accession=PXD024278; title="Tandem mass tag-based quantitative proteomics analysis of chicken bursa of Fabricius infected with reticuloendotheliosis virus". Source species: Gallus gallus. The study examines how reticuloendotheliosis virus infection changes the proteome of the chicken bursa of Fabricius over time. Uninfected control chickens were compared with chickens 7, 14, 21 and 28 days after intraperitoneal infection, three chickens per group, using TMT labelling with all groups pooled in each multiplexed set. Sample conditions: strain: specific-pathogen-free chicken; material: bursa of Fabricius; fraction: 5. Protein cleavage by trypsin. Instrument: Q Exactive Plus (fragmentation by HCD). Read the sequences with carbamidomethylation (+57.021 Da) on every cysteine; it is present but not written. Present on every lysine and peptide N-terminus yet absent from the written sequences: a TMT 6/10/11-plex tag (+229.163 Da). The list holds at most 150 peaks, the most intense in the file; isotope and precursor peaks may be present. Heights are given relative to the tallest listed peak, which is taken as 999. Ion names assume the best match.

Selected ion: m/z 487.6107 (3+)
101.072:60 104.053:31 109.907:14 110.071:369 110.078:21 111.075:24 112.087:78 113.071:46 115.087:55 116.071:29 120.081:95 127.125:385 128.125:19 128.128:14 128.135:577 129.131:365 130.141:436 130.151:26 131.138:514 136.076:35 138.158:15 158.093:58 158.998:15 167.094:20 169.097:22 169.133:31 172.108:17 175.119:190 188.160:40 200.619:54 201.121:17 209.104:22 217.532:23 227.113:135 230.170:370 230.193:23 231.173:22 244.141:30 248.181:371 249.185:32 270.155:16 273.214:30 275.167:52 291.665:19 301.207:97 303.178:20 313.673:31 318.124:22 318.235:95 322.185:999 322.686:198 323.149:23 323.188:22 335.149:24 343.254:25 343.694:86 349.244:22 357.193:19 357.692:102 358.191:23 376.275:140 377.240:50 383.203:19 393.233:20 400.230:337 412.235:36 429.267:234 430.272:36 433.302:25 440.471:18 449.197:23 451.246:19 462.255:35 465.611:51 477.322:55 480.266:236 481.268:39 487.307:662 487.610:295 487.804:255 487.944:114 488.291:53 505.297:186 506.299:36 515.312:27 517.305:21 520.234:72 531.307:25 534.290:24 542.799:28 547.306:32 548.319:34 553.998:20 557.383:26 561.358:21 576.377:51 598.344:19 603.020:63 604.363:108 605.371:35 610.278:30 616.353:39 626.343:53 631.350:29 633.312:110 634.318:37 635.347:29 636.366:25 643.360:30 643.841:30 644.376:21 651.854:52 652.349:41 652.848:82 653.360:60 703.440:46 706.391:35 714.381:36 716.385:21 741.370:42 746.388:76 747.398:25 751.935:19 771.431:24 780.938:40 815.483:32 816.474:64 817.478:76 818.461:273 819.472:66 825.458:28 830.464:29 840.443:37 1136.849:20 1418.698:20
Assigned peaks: 175.119 [y1 +R] | 303.178 [y3 +AG] | 400.230 [y4 +P] | 200.619 [y4++] | 643.360 [y6 +SR] | 322.185 [y6++] | 542.799 [y10++] | 377.240 [b1 +F] | 505.297 [b2 +Q] | 604.363 [b3 +V] | 703.440 [b4 +V] | 818.461 [b5 +D] | 531.307 [b7++ +SR] | 158.093 [y1-NH3] | 383.203 [y4-NH3] | 270.155 [y5-NH3++] | 626.343 [y6-NH3] | 313.673 [y6-NH3++] | 741.370 [y7-NH3] | 840.443 [y8-NH3] | 534.290 [y10-NH3++] | 635.347 [b10-NH3++] | 349.244 [a1] | 576.377 [a3] | 487.610 [precursor+++] | 101.072 [imm(Q)] | 112.087 [imm(R-NH3)] | 120.081 [imm(F)] | 230.170 [tag ion] | 127.125 [reporter] | 128.125 [reporter] | 128.128 [reporter] | 128.135 [reporter] | 129.131 [reporter] | 130.141 [reporter] | 131.138 [reporter] | 201.121 [y4++ isotope] | 231.173 [tag ion isotope] | 322.686 [y6++ isotope] | 323.188 [y6++ 2nd isotope] | 487.944 [precursor+++ isotope] | 506.299 [b2 isotope] | 605.371 [b3 isotope] | 819.472 [b5 isotope]
Candidates, best first:
#1 FQVVDSRPAGR [99%]
Mods: only the fixed ones
Theoretical neutral mass: 1459.8099 Da
Precursor mass error: +0.3 ppm
Intensity explained: 54%
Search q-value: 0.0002
Protein: Thiosulfate sulfurtransferase (TST, P25324)
Taxon: Gallus gallus
Order not shown by the fragments: S6-R7, A9-G10